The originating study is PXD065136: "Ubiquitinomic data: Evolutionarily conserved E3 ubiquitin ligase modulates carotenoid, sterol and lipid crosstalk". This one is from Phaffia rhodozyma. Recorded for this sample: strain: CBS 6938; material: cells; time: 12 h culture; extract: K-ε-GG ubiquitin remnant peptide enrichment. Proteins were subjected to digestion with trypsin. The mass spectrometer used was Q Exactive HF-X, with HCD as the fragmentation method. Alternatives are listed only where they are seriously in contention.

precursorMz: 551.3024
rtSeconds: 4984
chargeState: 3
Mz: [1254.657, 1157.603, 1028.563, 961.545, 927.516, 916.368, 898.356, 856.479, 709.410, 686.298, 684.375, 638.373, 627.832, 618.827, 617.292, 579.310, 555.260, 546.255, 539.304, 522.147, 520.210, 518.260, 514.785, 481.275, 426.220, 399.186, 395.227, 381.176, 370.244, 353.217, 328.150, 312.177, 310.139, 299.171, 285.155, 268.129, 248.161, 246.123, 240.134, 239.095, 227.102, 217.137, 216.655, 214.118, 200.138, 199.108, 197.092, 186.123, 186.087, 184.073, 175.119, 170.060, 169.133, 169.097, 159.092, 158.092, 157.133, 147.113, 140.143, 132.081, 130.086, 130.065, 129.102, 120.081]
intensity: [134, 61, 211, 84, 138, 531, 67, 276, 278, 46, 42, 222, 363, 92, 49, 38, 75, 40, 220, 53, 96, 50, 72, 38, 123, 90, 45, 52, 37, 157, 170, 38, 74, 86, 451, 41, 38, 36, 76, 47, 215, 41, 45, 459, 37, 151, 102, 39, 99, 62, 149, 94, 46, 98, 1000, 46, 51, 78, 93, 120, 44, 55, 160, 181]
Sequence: VNALPETAFAVINHR
P(correct): 99%
Monoisotopic mass: 1650.8842 Da; Precursor error: +0.7 ppm; Intensity explained: 57%; Bond coverage: 13 of 14; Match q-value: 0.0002; Species: Phaffia rhodozyma; Measured neutral mass: 1650.885 Da
Identified fragments: 175.119 y_1, 312.177 y_2, 426.220 y_3, 539.304 y_4, 638.373 y_5, 709.410 y_6, 856.479 y_7, 927.516 y_8, 1028.563 y_9, 514.785 y_9^2, 1157.603 y_10, 579.310 y_10^2, 1254.657 y_11, 627.832 y_11^2, 684.375 y_12^2, 214.118 b_2, 285.155 b_3, 158.092 y_1-NH3, 618.827 y_11-H2O^2, 197.092 b_2-NH3, 268.129 b_3-NH3, 186.123 a_2, 186.087 internal-NA, 199.108 internal-PE-CO, 227.102 internal-PE, 299.171 internal-NAL, 310.139 internal-PET-H2O, 328.150 internal-PET, 399.186 internal-PETA, 546.255 internal-PETAF, 617.292 internal-PETAFA, 120.081 imm F